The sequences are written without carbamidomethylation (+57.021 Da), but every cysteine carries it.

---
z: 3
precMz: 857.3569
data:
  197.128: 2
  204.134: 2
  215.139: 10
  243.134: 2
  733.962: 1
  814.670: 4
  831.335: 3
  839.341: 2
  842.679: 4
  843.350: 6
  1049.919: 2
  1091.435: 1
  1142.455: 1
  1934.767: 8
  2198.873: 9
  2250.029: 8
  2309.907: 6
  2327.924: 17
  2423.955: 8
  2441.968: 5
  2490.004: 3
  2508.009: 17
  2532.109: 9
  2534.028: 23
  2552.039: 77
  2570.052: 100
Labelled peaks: 204.13 (y2 +GK), 2441.97 (y23), 814.67 (y23+++), 2309.91 (b21), 2423.96 (b23 +GG), 1091.44 (y20-NH3++), 2570.05 (precursor)
Match: QGADNEAM[Oxidation]DSHNTDSLDARRAGGK with a calcium ion in place of two protons (+37.947 Da) (unlocalised), uncertain
Precursor neutral mass: 2569.049 Da

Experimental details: Enzymatic digestion was performed using trypsin. Run on Orbitrap Fusion Lumos. The peak lists were processed by MaxQuant, which moves fragments of known charge to their 1+ m/z.